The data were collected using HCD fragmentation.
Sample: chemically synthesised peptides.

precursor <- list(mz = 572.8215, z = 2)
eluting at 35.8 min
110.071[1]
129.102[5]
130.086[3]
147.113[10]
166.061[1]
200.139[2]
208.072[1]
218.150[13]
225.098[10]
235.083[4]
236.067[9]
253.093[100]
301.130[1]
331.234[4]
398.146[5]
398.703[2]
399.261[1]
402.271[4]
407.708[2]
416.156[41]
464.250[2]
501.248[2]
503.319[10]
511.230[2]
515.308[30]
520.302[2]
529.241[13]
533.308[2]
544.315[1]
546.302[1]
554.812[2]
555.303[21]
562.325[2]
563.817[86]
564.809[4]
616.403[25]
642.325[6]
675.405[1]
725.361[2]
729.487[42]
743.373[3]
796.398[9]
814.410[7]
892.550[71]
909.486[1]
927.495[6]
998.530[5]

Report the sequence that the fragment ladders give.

For the precursor at m/z 572.8215 in charge state 2+, the neutral mass is 1143.628 Da.

y series read C-terminus first; origin at water plus a proton (19.018):
y1 147.113: +128.095 = K
y2 218.150: +71.037 = A
y3 331.234: +113.084 = L/I
y4 402.271: +71.037 = A
y5 503.319: +101.048 = T
y6 616.403: +113.084 = L/I
y7 729.487: +113.084 = L/I
y8 892.550: +163.063 = Y
Final y -> MH+: 252.09 = a gap, perhaps D + H

From a start of one proton (1.007), the b ions read from the N-terminal end:
b2 253.093: +252.086 = a gap, perhaps D + H
b3 416.156: +163.063 = Y
b4 529.241: +113.085 = L/I
b5 642.325: +113.084 = L/I
b6 743.373: +101.048 = T
b7 814.410: +71.037 = A
b8 927.495: +113.085 = L/I
b9 998.530: +71.035 = A
Step from the last b ion to MH+ less water: 128.10 = K

Putting the steps together: [252.086 Da]YLLTALAK. This is not a full sequence. L is written for L/I.

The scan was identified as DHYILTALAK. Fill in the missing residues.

DH accounts for the 252.086 gap (calc. 252.086).
Total: 1143.629 Da calculated, 1143.628 Da from the precursor.

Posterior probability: 0.99
Labelled peaks:
| m/z | ion |
|---|---|
| 110.071 | H immonium |
| 129.102 | y1-H2O |
| 130.086 | y1-NH3 |
| 147.113 | y1 |
| 200.139 | y2-H2O |
| 218.150 | y2 |
| 225.098 | a2 |
| 235.083 | b2-H2O |
| 253.093 | b2 |
| 301.130 | internal-HY |
| 331.234 | y3 |
| 398.146 | b3-H2O |
| 398.703 | b7-H2O²⁺ |
| 399.261 | internal-ILTA |
| 402.271 | y4 |
| 407.708 | b7²⁺ |
| 416.156 | b3 |
| 464.250 | b8²⁺ |
| 501.248 | a4 |
| 503.319 | y5 |
| 511.230 | b4-H2O |
| 515.308 | y9²⁺ |
| 529.241 | b4 |
| 563.817 | precursor-H2O²⁺ |
| 616.403 | y6 |
| 642.325 | b5 |
| 725.361 | b6-H2O |
| 729.487 | y7 |
| 743.373 | b6 |
| 796.398 | b7-H2O |
| 814.410 | b7 |
| 892.550 | y8 |
| 909.486 | b8-H2O |
| 927.495 | b8 |
| 998.530 | b9 |